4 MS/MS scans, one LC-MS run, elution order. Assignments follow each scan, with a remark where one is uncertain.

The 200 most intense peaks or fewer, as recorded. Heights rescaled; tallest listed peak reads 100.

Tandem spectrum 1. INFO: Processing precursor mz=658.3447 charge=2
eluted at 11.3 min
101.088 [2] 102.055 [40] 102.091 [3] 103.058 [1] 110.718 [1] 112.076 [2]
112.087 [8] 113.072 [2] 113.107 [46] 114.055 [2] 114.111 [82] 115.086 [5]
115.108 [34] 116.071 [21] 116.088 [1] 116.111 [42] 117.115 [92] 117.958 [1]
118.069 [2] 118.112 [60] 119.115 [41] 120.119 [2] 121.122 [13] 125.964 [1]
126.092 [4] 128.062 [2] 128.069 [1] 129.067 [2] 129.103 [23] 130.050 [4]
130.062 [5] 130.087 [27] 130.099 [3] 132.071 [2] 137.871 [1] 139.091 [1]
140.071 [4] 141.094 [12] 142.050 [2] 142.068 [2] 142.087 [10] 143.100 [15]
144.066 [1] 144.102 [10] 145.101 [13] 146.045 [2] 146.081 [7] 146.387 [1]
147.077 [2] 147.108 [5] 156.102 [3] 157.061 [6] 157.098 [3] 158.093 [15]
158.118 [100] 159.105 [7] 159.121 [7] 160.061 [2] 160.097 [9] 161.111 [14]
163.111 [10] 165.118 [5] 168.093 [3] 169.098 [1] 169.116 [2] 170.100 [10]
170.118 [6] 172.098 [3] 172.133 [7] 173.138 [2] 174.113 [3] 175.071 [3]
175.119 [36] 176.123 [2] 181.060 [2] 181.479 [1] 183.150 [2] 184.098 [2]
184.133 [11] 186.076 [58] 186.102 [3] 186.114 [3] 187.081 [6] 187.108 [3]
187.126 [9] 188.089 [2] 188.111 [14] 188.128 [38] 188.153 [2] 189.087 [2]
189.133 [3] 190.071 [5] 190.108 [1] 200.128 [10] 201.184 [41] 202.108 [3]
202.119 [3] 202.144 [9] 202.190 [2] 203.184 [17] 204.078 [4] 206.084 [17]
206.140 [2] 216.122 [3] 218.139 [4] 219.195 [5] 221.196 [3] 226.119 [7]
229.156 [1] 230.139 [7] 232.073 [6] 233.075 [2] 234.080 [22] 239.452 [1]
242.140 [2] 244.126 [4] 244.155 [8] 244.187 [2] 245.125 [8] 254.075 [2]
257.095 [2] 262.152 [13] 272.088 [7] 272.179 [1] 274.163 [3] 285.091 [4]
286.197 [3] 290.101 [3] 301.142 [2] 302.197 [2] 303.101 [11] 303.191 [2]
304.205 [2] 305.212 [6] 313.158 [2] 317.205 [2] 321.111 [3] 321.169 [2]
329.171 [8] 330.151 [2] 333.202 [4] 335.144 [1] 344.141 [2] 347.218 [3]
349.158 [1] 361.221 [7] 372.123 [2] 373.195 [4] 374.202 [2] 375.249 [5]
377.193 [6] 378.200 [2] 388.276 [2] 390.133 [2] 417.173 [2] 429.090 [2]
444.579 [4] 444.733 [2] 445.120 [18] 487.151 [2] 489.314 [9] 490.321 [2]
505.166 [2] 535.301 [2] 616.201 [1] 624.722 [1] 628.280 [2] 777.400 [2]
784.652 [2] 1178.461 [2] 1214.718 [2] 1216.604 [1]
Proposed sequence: [+304.2054]-FSGC[+57.0215]ARASR (prob. 0.50)
Fragment matches: 117.12 -> reporter ion | 114.11 -> reporter ion | 118.11 -> reporter ion | 113.11 -> reporter ion | 116.11 -> reporter ion | 119.12 -> reporter ion | 175.12 -> y1 | 115.11 -> reporter ion | 158.09 -> y1-NH3 | 262.15 -> y2 | 121.12 -> reporter ion | 112.09 -> immonium R-NH3 | 245.13 -> y2-NH3 | 305.21 -> whole tag | 176.12 -> y1 M+1 | 120.12 -> reporter ion | 777.40 -> y7

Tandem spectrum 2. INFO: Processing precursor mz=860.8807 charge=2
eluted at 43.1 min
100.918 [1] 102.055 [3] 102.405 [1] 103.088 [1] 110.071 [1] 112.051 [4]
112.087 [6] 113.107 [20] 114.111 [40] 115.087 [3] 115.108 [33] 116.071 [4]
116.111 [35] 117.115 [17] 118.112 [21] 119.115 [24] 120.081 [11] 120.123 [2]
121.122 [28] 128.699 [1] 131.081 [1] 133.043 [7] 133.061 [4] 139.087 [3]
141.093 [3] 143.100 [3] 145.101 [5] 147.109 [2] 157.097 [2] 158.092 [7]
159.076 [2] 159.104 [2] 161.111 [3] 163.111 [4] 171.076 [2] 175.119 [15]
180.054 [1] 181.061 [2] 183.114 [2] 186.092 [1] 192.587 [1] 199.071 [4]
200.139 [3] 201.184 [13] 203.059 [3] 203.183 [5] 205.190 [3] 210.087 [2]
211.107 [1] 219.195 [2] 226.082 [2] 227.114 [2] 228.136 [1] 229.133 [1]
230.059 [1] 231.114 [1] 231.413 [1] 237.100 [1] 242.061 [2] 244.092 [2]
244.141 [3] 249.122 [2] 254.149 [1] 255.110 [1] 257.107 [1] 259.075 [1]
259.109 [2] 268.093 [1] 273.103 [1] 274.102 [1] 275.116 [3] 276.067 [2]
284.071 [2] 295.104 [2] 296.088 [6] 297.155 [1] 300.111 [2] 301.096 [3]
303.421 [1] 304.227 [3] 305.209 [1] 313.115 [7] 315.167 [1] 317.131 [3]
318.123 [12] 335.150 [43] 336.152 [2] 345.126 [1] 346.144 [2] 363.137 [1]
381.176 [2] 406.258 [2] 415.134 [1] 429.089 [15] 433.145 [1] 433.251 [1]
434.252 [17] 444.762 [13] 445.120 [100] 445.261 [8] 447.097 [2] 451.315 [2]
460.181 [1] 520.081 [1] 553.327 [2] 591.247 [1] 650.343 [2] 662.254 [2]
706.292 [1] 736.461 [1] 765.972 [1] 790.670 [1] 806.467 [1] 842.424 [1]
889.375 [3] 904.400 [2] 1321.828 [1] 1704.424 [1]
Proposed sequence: no confident match

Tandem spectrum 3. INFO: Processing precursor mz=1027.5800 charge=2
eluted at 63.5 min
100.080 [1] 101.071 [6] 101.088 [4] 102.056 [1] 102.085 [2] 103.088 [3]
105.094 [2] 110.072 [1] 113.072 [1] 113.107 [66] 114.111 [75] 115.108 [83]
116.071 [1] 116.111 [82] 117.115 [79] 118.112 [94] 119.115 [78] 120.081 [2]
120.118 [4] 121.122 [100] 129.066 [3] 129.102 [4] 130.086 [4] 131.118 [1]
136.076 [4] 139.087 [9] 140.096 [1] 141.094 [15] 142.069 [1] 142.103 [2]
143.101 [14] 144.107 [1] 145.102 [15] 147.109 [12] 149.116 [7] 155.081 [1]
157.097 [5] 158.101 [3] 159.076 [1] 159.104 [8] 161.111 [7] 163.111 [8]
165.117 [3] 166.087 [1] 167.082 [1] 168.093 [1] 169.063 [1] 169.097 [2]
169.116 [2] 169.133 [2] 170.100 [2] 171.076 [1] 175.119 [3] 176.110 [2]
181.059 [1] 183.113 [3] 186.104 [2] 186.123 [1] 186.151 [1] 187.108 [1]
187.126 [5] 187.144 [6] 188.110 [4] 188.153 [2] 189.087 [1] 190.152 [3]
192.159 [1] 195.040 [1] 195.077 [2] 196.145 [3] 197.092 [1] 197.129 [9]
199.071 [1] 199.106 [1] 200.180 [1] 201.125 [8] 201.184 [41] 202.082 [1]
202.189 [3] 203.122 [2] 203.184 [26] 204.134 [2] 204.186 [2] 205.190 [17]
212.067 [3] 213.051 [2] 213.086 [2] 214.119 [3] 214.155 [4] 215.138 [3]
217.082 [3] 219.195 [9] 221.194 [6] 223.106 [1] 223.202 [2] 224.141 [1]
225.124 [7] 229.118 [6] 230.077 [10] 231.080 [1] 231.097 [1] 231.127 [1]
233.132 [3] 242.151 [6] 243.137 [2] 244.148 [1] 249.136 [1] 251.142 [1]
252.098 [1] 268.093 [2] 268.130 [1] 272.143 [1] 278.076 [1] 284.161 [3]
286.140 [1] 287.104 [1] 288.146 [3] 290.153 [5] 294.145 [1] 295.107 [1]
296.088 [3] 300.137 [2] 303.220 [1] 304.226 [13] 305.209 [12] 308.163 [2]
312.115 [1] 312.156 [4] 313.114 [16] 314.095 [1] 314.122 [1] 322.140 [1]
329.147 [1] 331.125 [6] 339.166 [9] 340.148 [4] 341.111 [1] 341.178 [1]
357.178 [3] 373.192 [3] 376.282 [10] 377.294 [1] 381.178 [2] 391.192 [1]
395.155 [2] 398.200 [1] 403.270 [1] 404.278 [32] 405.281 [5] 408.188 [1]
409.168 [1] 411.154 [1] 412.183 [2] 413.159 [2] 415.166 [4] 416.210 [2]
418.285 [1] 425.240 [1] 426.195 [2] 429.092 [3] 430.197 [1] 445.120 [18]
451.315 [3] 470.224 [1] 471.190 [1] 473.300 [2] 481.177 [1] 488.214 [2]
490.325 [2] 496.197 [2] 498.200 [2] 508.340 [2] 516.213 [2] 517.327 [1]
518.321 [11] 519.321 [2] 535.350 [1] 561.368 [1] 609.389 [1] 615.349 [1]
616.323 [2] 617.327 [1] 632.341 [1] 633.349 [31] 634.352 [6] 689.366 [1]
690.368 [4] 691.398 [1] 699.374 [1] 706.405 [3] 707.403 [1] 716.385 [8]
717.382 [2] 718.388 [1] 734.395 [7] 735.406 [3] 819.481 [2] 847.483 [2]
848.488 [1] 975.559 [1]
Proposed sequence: [+304.2054]-VNDTIQIDLETGK[+304.2054] (prob. 0.99)
Backbone bonds with an ion: 8 of 12
From protein: Small ribosomal subunit protein eS4 (Rps4x, P62703)
Fragment matches: 121.12 -> reporter ion | 118.11 -> reporter ion | 115.11 -> reporter ion | 116.11 -> reporter ion | 117.12 -> reporter ion | 119.12 -> reporter ion | 114.11 -> reporter ion | 113.11 -> reporter ion | 404.28 -> b1 | 633.35 -> b3 | 305.21 -> whole tag | 518.32 -> b2 | 376.28 -> a1 | 716.39 -> b4-H2O | 734.40 -> b4 | 634.35 -> b3 M+1 | 101.07 -> immonium Q | 405.28 -> b1 M+1 | 120.12 -> reporter ion | 706.41 -> a4 | 735.41 -> b4 M+1 | 451.32 -> y1 | 717.38 -> b4-H2O M+1 | 519.32 -> b2 M+1 | 616.32 -> b3-NH3 | 490.33 -> a2 | 847.48 -> b5 | 508.34 -> y2 | 819.48 -> a5 | 102.06 -> immonium E | 707.40 -> a4 M+1 | 617.33 -> b3-NH3 M+1 | 848.49 -> b5 M+1 | 615.35 -> b3-H2O | 609.39 -> y3 | 718.39 -> b4-H2O M+2

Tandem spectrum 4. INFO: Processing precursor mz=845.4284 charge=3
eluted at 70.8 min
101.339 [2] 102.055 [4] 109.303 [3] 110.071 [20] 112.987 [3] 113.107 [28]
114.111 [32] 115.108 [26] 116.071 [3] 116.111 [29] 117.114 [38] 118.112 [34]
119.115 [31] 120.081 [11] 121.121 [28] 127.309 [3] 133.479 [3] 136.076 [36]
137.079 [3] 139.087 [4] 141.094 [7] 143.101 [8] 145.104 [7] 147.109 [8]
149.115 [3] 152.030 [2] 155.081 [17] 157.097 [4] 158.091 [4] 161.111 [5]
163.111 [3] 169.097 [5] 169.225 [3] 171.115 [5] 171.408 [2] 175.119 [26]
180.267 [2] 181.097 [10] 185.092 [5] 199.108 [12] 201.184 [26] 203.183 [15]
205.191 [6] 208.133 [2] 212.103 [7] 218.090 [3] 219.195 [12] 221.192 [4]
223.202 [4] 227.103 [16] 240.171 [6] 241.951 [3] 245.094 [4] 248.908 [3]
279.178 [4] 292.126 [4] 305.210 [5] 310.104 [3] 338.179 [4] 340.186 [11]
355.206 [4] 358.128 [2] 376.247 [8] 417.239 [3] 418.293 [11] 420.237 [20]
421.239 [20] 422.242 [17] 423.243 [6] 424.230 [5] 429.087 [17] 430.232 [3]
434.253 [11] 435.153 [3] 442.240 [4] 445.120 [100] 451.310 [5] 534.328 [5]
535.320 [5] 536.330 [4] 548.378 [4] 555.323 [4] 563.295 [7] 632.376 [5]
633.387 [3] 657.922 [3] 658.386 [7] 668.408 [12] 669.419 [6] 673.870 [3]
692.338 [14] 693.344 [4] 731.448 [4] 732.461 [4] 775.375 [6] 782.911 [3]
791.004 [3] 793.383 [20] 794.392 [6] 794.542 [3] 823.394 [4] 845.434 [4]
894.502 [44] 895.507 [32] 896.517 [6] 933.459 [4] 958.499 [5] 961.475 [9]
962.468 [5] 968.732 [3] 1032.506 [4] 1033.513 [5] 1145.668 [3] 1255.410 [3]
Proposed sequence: [+304.2054]-EEETPAYQGPGIPELLSPM[+15.9949]R (prob. 0.90)
Backbone bonds with an ion: 7 of 19
From protein: Protein OS-9 (Os9, Q5RKH6)
Fragment matches: 894.50 -> y8-CH4SO | 117.11 -> reporter ion | 136.08 -> immonium Y | 118.11 -> reporter ion | 895.51 -> y8-CH4SO M+1 | 114.11 -> reporter ion | 119.12 -> reporter ion | 116.11 -> reporter ion | 113.11 -> reporter ion | 121.12 -> reporter ion | 115.11 -> reporter ion | 175.12 -> y1 | 793.38 -> b4 | 692.34 -> b3 | 668.41 -> y6-CH4SO | 434.25 -> b1 | 961.48 -> b6 | 563.30 -> b2 | 896.52 -> y8-CH4SO M+2 | 775.38 -> b4-H2O | 669.42 -> y6-CH4SO M+1 | 794.39 -> b4 M+1 | 958.50 -> y8 | 962.47 -> b6 M+1 | 305.21 -> whole tag | 442.24 -> y4-CH4SO | 555.32 -> y5-CH4SO | 693.34 -> b3 M+1 | 845.43 -> prec+++ | 102.06 -> immonium E | 158.09 -> y1-NH3 | 355.21 -> y3-CH4SO | 137.08 -> immonium Y M+1

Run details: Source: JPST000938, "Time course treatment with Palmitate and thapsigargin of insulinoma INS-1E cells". Taxon: Rattus rattus. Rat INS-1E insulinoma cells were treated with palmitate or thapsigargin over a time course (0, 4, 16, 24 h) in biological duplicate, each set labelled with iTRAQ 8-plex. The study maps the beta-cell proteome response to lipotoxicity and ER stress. Recorded for this sample: material: INS-1E insulinoma cells; strain: INS-1E. Cleaved with trypsin. The peptide ions were fragmented by HCD; the mass spectrometer was LTQ Orbitrap Velos.